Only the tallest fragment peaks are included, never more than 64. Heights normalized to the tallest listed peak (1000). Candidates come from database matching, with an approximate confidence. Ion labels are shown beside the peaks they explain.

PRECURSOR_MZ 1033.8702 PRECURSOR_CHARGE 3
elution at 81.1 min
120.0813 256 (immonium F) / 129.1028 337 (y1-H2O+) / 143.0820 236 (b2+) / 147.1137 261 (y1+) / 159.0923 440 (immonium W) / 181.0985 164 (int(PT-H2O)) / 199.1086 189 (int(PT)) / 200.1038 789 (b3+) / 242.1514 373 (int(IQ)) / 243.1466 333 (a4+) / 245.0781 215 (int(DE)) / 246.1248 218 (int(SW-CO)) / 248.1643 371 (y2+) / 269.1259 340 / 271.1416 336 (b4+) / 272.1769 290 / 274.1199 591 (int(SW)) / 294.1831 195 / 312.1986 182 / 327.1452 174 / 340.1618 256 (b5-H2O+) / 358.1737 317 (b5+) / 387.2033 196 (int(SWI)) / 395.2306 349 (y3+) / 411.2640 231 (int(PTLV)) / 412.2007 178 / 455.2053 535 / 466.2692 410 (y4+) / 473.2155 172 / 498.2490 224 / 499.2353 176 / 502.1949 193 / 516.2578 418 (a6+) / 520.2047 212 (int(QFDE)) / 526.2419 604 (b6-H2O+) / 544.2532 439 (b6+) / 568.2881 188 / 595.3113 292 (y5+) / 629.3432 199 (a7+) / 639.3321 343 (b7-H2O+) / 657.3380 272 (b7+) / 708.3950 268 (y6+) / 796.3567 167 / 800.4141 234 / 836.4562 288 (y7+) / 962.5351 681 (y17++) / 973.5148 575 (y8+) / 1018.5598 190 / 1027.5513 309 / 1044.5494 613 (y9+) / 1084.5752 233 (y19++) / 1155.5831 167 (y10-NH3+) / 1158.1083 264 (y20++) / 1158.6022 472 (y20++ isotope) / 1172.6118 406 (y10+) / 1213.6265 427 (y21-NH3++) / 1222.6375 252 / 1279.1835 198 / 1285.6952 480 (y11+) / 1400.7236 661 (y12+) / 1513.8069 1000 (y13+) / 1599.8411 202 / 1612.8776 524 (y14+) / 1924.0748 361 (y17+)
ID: AAGASWIQFDEPTLVLDLQAHQLEAFTK (0.90)
Modified residues: none
Molecular formula: C142H215N35O43
Precursor mass error: +5.6 ppm
Backbone bonds with an ion: 23 of 27
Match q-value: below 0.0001
Precursor neutral mass: 3098.589 Da
Order not shown by the fragments: D10-E11, P12-L14

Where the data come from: Proteins were cut into peptides with trypsin. Fragmentation = HCD.